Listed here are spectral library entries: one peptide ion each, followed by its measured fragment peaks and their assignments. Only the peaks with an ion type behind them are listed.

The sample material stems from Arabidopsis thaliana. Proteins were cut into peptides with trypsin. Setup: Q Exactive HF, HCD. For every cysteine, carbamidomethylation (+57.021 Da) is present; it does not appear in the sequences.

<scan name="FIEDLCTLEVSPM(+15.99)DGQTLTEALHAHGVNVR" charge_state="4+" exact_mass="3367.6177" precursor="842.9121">
<mass_to_charge>102.055 110.072 120.081 133.043 175.119 233.165 243.134 245.097 261.161 287.137 360.120 390.199 445.243 447.153 505.227 544.313 618.308 652.348 681.376 688.009 717.020 717.358 752.416 759.411 778.346 851.948 879.391 889.469 909.456 982.976 999.516 1031.514 1075.026 1121.538</mass_to_charge>
<RelativeIntensity>4.5 5.6 30.8 4.6 7.8 53.7 8.1 5.2 26.5 3.6 8.3 4.5 8.1 5.7 7.7 14.3 6.7 4.4 16.7 100.0 9.0 13.7 8.6 21.5 5.2 6.7 7.2 7.2 6.3 8.5 19.7 49.3 16.0 14.8</RelativeIntensity>
<annotation>"immonium E" "immonium H" "immonium F" "immonium C(cam)" "y1" "a2" "internal-IE" "internal-PM(+15.99)" "b2" "internal-GQT" "internal-PM(+15.99)D" "b3" "y8++" "internal-SPM(+15.99)D" "b4" "y5" "b5" "y12++" "y6" "y19+++" "y20+++" "y20+++ 13C" "y7" "y14++" "b6" "y16++" "b7" "y8" "y17++" "y18++" "y19-CH4SO++" "y19++" "y20++" "b9"</annotation>
</scan>
Match probability: 99%

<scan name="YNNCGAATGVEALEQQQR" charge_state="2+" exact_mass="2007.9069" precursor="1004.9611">
<mass_to_charge>175.118 278.115 431.239 688.334 1001.488 1157.586 1258.636 1329.678 1457.728</mass_to_charge>
<RelativeIntensity>28.0 26.3 20.3 42.3 44.5 90.3 100.0 30.4 25.1</RelativeIntensity>
<annotation>"y1" "b2" "y3" "y5" "y8" "y10" "y11" "y12" "y14"</annotation>
</scan>
Match probability: 99%

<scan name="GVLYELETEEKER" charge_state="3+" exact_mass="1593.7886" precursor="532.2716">
<mass_to_charge>129.102 136.076 157.097 175.119 517.259 561.299 581.778 663.313 690.341 719.850 791.388 920.443 1033.511</mass_to_charge>
<RelativeIntensity>100.0 88.5 14.1 23.4 15.6 9.7 38.7 39.1 10.4 14.2 44.5 16.5 13.8</RelativeIntensity>
<annotation>"a2" "immonium Y" "b2" "y1" "y8++" "y4" "y9++" "y10++" "y5" "y11++" "y6" "y7" "y8"</annotation>
</scan>
Match probability: 99%

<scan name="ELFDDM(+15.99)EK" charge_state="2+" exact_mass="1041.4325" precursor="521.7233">
<mass_to_charge>102.056 120.081 129.102 130.087 147.113 215.139 225.123 235.108 243.134 258.144 263.102 276.154 359.194 372.193 400.661 423.187 474.223 538.220 589.245 635.237 653.244 736.316 782.297 800.312</mass_to_charge>
<RelativeIntensity>5.8 100.0 8.8 2.7 6.7 52.2 12.2 2.6 12.1 2.1 8.7 4.2 2.2 2.2 10.6 7.6 7.8 22.8 13.3 1.5 47.5 22.4 1.9 34.9</RelativeIntensity>
<annotation>"a1" "immonium F" "y1-H2O" "y1-NH3" "y1" "a2" "b2-H2O" "internal-FD-CO" "b2" "y2-H2O" "internal-FD" "y2" "y3-CH4SO" "b3-H2O" "y6++" "y3" "y4-CH4SO" "y4" "y5-CH4SO" "y5-H2O" "y5" "y6-CH4SO" "y6-H2O" "y6"</annotation>
</scan>
Match probability: 99%

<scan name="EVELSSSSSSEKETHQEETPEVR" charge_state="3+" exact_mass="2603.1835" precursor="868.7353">
<mass_to_charge>102.056 175.119 201.123 211.108 215.141 229.118 231.097 243.134 274.188 340.150 358.161 453.236 471.247 500.282 540.269 558.275 562.772 601.333 613.296 741.871 825.725 849.892 862.746 863.065 893.424 936.926 937.434 980.460 987.469 1023.959 1067.479 1124.014 1188.539</mass_to_charge>
<RelativeIntensity>10.3 9.5 81.3 32.6 6.6 44.2 21.3 20.8 50.2 35.4 80.4 8.9 19.4 17.9 10.2 6.3 5.4 9.6 6.4 7.8 5.4 5.6 39.9 51.8 7.8 19.0 24.1 33.0 9.8 52.0 100.0 39.9 26.6</RelativeIntensity>
<annotation>"a1" "y1" "a2" "b2-H2O" "internal-EL-CO" "b2" "internal-ET" "internal-EL" "y2" "b3-H2O" "b3" "b4-H2O" "b4" "y4" "b5-H2O" "b5" "y9++" "y5" "y10++" "y12++" "y22+++" "y14++" "precursor-H2O+++" "precursor-NH3+++" "y15++" "y16++" "y16++ 13C" "y17++" "y8" "y18++" "y19++" "y20++" "y21++"</annotation>
</scan>
Match probability: 99%